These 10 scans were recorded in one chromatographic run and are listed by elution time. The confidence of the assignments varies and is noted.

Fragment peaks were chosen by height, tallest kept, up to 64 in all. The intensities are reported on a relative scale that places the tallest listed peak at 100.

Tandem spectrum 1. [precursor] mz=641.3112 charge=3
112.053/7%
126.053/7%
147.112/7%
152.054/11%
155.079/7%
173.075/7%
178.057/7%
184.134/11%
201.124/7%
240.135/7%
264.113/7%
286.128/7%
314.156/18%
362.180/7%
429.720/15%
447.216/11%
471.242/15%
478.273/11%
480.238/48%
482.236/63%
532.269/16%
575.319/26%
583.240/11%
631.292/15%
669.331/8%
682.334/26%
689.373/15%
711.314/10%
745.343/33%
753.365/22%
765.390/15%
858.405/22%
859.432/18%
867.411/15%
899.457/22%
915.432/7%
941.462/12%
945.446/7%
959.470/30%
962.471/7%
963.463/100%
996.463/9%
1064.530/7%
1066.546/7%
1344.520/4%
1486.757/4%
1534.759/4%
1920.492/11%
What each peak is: 147.112 y1+, 478.273 y4+, 575.319 y5+, 963.463 y9+, 482.236 y9++, 1064.530 y10+, 631.292 b6+, 745.343 b8+, 858.405 b9+, 429.720 b9++, 959.470 b10+, 480.238 b10++, 899.457 y9-CH4SO+, 945.446 y9-H2O+, 941.462 b10-H2O+, 471.242 b10-H2O++, 155.079 int. PG
Sequence: GHHAEVGGITPGSM[Oxidation]PPFSK
Confidence: 90%
Mass error: -1.8 ppm | Backbone bonds with an ion: 7 of 18 | Observed mass: 1920.912 Da

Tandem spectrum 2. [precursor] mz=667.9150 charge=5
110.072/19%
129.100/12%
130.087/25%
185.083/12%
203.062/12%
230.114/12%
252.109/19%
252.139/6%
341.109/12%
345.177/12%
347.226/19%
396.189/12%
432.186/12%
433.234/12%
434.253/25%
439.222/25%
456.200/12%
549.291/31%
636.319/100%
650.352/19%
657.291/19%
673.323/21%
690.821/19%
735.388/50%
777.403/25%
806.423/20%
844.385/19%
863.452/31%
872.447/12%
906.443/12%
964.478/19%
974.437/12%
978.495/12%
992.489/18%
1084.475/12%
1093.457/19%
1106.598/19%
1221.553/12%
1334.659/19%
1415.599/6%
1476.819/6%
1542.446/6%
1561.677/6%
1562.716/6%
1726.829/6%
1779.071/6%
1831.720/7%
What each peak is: 347.226 y3+, 434.253 y4+, 549.291 y5+, 636.319 y6+, 735.388 y7+, 806.423 y8+, 863.452 y9+, 964.478 y10+, 345.177 b3+, 1415.599 b14+, 129.100 y1-H2O+, 130.087 y1-NH3+, 673.323 b7-H2O+, 1093.457 b20-H2O++, 203.062 int. SD, 230.114 int. ATG, 110.072 immonium H
Sequence: KTDGSTTPAYAHGQHHSIFS[Phospho]PATGAVSDSSLK
Confidence: 45%
Also possible: KTDGSTT[Phospho]PAYAHGQHHSIFSPATGAVSDSSLK - 20%; KTDGSTTPAYAHGQHHS[Phospho]IFSPATGAVSDSSLK - 5%; KTDGS[Phospho]TTPAYAHGQHHSIFSPATGAVSDSSLK - 5%; something unlisted - 25%
Observed mass: 3334.539 Da

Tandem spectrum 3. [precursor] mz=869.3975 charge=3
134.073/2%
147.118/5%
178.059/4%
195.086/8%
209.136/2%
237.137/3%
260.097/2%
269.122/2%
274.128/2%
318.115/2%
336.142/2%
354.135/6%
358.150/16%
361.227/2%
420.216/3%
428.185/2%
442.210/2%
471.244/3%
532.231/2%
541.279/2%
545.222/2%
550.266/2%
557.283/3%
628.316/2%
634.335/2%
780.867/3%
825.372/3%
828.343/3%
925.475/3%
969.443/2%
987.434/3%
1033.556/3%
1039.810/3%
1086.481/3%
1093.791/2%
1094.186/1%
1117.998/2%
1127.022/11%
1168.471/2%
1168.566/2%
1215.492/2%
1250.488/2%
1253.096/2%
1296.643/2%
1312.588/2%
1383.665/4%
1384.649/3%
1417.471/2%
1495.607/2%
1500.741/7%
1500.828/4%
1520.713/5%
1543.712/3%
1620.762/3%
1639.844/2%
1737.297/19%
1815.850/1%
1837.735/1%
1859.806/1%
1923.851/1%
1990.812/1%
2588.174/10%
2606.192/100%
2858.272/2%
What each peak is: 147.118 y1+, 420.216 y4+, 634.335 y6+, 925.475 y8+, 1296.643 y11+, 1383.665 y12+, 1520.713 y13+, 1127.022 y19++, 354.135 b3+, 550.266 b5+, 987.434 b8+, 1086.481 b9+, 1117.998 y19-H2O++, 336.142 b3-H2O+, 532.231 b5-H2O+, 428.185 b7-H2O++, 2606.192 precursor+, 1384.649 y12+ isotope
Sequence: ESHPVC[Carbamidomethyl]YNVHSEELYQTIGSEK
Confidence: 90%
Mass error: -1.8 ppm | Backbone bonds with an ion: 10 of 21 | Observed mass: 2605.171 Da

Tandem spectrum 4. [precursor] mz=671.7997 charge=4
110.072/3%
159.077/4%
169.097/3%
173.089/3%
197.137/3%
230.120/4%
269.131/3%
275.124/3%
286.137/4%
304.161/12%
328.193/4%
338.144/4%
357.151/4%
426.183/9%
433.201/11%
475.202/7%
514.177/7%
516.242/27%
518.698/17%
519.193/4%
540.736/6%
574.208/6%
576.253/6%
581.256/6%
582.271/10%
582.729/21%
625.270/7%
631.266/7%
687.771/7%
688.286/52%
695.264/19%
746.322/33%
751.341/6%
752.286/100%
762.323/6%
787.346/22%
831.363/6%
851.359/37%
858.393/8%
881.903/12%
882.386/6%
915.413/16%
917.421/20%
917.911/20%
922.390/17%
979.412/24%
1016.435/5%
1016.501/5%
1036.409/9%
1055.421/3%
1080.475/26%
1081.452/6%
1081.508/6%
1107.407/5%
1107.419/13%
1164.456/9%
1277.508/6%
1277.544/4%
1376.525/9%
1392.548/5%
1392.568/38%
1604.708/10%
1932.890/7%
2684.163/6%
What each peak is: 304.161 y2+, 433.201 y3+, 695.264 y5+, 752.286 y6+, 851.359 y7+, 426.183 y7++, 922.390 y8+, 979.412 y9+, 1080.475 y10+, 540.736 y10++, 338.144 b3+, 475.202 b4+, 159.077 b4+++, 576.253 b5+, 762.323 b7+, 1036.409 b9+, 518.698 b9++, 1107.419 b10+, 1164.456 b11+, 582.729 b11++, 1277.544 b12+, 1392.568 b13+, 746.322 b14++, 1604.708 b15+, 881.903 b17++, 917.421 b18++, 1932.890 b19+, 751.341 b22+++, 516.242 y4-CH4SO+, 631.266 y5-CH4SO+, 858.393 y8-CH4SO+, 915.413 y9-CH4SO+, 574.208 b11-NH3++, 687.771 b13-H2O++, 688.286 b13-NH3++, 173.089 a2+, 2684.163 precursor+, 275.124 int. HH, 286.137 int. GID, 328.193 int. IDV, 110.072 immonium H, 519.193 b9++ isotope, 917.911 b18++ isotope
Sequence: AEHHTEGC[Carbamidomethyl]NAGIDVITGAVGDM[Oxidation]EER
Confidence: 99%
Mass error: +3.5 ppm | Backbone bonds with an ion: 18 of 24 | Observed mass: 2683.170 Da

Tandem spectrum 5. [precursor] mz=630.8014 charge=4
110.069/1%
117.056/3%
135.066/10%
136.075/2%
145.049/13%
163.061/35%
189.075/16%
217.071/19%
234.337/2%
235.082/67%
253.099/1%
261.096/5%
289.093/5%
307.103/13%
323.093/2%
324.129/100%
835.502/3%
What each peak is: 835.502 y7+, 110.069 immonium H, 136.075 immonium Y
Sequence: HSVLHDQETGEEYC[Carbamidomethyl]PLDHLIK
Confidence: 60%
Also possible: something unlisted - 40%
Observed mass: 2519.176 Da

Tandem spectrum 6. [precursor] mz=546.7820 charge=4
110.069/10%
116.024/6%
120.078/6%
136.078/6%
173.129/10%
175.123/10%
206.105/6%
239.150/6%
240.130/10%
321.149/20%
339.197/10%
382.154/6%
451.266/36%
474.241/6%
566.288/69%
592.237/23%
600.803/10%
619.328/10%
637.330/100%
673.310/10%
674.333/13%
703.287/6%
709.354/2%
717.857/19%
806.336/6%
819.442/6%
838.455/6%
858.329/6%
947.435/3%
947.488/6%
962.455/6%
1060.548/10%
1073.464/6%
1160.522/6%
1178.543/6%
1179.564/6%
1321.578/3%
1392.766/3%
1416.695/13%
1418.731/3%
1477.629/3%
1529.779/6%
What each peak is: 175.123 y1+, 451.266 y3+, 566.288 y4+, 637.330 y5+, 619.328 y11++, 947.488 b9+, 474.241 b9++, 1060.548 b10+, 674.333 b13++, 717.857 b14++, 321.149 y2-NH3+, 819.442 y7-H2O+, 239.150 b2-H2O+, 240.130 b2-NH3+, 120.078 b2-H2O++, 600.803 b12-H2O++, 1416.695 b14-H2O+, 709.354 b14-NH3++, 1529.779 b15-H2O+, 110.069 immonium H, 136.078 immonium Y
Sequence: KQPNDGAHVLSAESLADLYR
Confidence: 90%
Mass error: +0.8 ppm | Backbone bonds with an ion: 8 of 19 | Observed mass: 2183.099 Da

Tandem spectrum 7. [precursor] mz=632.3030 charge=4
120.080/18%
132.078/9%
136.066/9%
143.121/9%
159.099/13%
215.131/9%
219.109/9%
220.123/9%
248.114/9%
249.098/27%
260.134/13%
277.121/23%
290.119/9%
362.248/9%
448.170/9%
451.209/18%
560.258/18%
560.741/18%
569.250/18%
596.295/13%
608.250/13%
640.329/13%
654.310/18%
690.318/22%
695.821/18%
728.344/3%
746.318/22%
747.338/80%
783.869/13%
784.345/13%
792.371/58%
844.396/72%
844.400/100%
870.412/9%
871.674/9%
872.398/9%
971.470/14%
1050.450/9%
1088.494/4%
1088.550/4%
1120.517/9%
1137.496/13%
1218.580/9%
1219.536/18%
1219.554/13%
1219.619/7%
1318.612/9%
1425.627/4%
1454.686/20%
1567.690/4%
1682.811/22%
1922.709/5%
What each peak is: 690.318 y5+, 747.338 y6+, 844.396 y7+, 1219.554 y10+, 1137.496 b11+, 569.250 b11++, 654.310 b13++, 1454.686 b14+, 792.371 b15++, 1682.811 b16+, 248.114 b2-H2O+, 249.098 b2-NH3+, 451.209 b9-H2O++, 1120.517 b11-NH3+, 560.258 b11-H2O++, 560.741 b11-NH3++, 1218.580 b12-H2O+, 783.869 b15-NH3++, 219.109 int. FA, 277.121 int. FE, 120.080 immonium F
Sequence: QHTGGEATHFAVAFEVPGWNNEK
Confidence: 90%
Mass error: +4.2 ppm | Backbone bonds with an ion: 7 of 22 | Observed mass: 2525.183 Da

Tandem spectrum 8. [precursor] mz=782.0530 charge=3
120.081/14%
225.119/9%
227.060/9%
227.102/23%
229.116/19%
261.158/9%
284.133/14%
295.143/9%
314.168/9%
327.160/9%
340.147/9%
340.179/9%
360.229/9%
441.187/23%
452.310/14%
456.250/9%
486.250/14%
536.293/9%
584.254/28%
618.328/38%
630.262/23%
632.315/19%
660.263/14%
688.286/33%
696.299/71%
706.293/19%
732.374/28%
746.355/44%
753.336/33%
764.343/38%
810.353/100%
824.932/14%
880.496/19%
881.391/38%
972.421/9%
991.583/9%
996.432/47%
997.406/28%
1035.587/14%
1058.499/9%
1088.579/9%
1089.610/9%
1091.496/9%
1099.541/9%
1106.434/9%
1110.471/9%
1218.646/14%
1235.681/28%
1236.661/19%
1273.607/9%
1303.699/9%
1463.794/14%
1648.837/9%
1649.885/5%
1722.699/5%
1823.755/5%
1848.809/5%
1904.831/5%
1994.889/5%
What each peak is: 441.187 y3+, 696.299 y6+, 753.336 y7+, 810.353 y8+, 881.391 y9+, 996.432 y10+, 584.254 b5+, 1035.587 b9+, 1235.681 b11+, 618.328 b11++, 1463.794 b13+, 732.374 b13++, 1648.837 b16+, 824.932 b16++, 1099.541 b21++, 632.315 y6-CH4SO+, 340.147 y6-NH3++, 746.355 y8-CH4SO+, 1091.496 y11-H2O+, 227.060 b2-H2O+, 1088.579 b10-H2O+, 1089.610 b10-NH3+, 1218.646 b11-NH3+, 227.102 int. PE, 229.116 int. ID, 314.168 int. LAE
Sequence: EDPELKPILAEIDAGGPSAM[Oxidation]M[Oxidation]K
Confidence: 90%
Mass error: +1.4 ppm | Backbone bonds with an ion: 10 of 21 | Observed mass: 2343.137 Da

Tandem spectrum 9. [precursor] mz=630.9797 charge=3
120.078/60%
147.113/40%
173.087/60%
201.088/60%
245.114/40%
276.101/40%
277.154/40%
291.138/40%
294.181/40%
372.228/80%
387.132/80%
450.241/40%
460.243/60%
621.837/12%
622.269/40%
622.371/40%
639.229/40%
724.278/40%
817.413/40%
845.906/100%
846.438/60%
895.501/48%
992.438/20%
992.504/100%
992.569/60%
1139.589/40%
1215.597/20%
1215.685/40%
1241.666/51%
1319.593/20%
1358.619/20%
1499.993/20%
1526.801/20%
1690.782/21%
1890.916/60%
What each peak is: 147.113 y1+, 372.228 y3+, 622.371 y5+, 895.501 y7+, 992.504 y8+, 1139.589 y9+, 817.413 y13++, 1690.782 y14+, 845.906 y14++, 201.088 b2+, 639.229 b6+, 173.087 a2+, 1890.916 precursor+, 276.101 int. GAM[Oxidation], 277.154 int. YL, 120.078 immonium F
Sequence: AEGAM[Oxidation]YLFPC[Carbamidomethyl]LHLPQK
Confidence: 99%
Mass error: +0.2 ppm | Backbone bonds with an ion: 9 of 15 | Observed mass: 1889.917 Da

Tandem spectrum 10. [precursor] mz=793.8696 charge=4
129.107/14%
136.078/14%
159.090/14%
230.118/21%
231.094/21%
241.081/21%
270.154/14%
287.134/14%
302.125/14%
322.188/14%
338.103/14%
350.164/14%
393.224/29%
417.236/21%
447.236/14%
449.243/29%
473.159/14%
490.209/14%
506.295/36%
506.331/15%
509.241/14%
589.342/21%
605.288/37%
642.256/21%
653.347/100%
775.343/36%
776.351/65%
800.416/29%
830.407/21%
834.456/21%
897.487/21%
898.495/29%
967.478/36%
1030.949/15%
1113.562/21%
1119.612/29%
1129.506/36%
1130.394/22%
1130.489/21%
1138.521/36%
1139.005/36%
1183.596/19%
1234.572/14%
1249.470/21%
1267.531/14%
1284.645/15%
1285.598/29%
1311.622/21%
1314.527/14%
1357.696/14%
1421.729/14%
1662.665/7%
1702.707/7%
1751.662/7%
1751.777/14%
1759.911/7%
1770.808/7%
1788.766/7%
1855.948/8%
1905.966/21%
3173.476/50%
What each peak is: 322.188 y2+, 393.224 y3+, 506.295 y4+, 653.347 y5+, 800.416 y6+, 897.487 y7+, 449.243 y7++, 1183.596 y10+, 1284.645 y11+, 1421.729 y12+, 1905.966 y17+, 1267.531 b11+, 1751.777 b16+, 1030.949 b19++, 1138.521 b21++, 589.342 y5-CH4SO+, 417.236 y7-CH4SO++, 1119.612 y10-CH4SO+, 1357.696 y12-CH4SO+, 830.407 y15-NH3++, 241.081 b2-H2O+, 1249.470 b11-H2O+, 1129.506 b21-H2O++, 231.094 a2+, 287.134 int. TQG, 1139.005 b21++ isotope
Sequence: EEDDGKFDETTTQGVVHTATNPFM[Oxidation]LAFR
Confidence: 90%
Mass error: +1.2 ppm | Backbone bonds with an ion: 11 of 27 | Observed mass: 3171.449 Da

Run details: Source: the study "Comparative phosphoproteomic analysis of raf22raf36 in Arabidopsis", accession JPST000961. Species sampled: Arabidopsis thaliana. Digestion enzyme: trypsin. Instrument: TripleTOF 5600.